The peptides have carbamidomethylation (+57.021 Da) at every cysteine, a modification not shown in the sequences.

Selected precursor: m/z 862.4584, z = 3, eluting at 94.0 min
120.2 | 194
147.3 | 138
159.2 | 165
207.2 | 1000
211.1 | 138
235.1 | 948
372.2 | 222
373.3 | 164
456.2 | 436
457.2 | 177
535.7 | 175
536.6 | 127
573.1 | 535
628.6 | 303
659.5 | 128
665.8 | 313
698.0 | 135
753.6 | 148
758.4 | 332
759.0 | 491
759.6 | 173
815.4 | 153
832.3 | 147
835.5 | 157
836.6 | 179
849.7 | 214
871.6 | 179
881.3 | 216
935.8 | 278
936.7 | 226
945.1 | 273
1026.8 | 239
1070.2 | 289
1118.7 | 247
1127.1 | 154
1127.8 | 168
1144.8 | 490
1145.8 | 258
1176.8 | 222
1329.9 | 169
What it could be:
#1 SFVNSYQMIWGQPIVHEIPLVK: 99%
Modifications: none | Formula: C122H185N29O31S | Theoretical neutral mass: 2584.3512 Da | Matched intensity: 56% | Bond coverage: 9 of 21 | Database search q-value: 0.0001 | Observed mass: 2584.353 Da | Order taken from the database: S1-F2, N4-M8, G11-Q12, P13-V15, H16-I18, P19-V21
Identified fragments:
| m/z | ion |
|---|---|
| 120.2 | immonium F |
| 147.3 | y1 |
| 159.2 | immonium W |
| 207.2 | a2 |
| 235.1 | b2 |
| 456.2 | y4 |
| 457.2 | y4 iso1 |
| 573.1 | y10++ |
| 665.8 | y12++ |
| 758.4 | y13++ |
| 815.4 | y14++ |
| 835.5 | y7 |
| 871.6 | y15-H2O++ |
| 1127.1 | y19++ |
| 1127.8 | y10-NH3 |
| 1144.8 | y10 |
| 1145.8 | y10 iso1 |
| 1329.9 | y12 |

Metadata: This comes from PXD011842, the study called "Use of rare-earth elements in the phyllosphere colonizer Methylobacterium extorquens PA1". Sample organism: Methylorubrum extorquens PA1. Experimental condition: strain: PA1; material: bacterial cells; setting: in planta (Arabidopsis thaliana phyllosphere). Peptides were generated by digestion with trypsin. Acquisition details: instrument Orbitrap Fusion, fragmentation HCD. Fragment m/z values are accurate only to about 0.5.